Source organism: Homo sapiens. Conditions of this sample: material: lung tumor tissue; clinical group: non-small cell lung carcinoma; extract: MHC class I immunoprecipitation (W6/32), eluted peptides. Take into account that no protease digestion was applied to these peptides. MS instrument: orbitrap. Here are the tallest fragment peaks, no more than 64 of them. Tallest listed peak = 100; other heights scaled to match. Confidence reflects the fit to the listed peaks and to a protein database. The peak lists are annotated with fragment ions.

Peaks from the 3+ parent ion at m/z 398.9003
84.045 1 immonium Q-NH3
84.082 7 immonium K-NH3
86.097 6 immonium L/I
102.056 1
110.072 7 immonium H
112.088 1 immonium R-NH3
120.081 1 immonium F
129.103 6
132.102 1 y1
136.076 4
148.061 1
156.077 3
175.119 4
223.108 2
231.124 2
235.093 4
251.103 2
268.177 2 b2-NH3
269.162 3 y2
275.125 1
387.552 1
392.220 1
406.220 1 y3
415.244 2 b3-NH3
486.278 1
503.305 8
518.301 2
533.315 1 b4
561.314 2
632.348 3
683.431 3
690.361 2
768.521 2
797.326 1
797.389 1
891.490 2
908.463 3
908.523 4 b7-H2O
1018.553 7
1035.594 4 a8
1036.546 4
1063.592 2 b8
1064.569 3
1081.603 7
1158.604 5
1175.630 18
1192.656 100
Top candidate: KRFTQKHHL
Est. probability: 0.90
PTMs: none
Theoretical neutral mass: 1193.6782 Da
Precursor mass error: +0.8 ppm
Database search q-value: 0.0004
Protein's organism: Homo sapiens
Observed mass: 1193.679 Da
Stretches of unproven order: K1-T4, Q5-K6